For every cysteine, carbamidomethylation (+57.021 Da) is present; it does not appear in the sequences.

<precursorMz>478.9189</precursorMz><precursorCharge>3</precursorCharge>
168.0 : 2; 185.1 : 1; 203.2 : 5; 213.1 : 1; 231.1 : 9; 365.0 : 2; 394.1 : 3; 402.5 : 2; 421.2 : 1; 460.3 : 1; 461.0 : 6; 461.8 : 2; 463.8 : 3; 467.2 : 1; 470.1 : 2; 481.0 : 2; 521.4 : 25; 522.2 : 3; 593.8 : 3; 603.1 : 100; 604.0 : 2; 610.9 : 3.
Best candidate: TEYPSLSFHVVR 60%; or anything else 40%
Observed mass: 1433.735 Da
Annotation:
203.2: a2
231.1: b2
394.1: b3
402.5: y10 3+
521.4: y9 2+
593.8: y10-H2O 2+
603.1: y10 2+

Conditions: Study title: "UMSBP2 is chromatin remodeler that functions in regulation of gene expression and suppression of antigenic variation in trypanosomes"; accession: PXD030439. Sample origin: Trypanosoma brucei. Sample conditions: material: cell lysate; treatment: affinity pull-down with TbUMSBP2 bait; extract: high-salt eluate, SDS-PAGE gel band, tryptic digest. The proteins were cleaved with trypsin. Mass spectrometer LTQ Orbitrap, fragmentation CID. Fragments were measured at unit resolution, so match them within 0.5 m/z.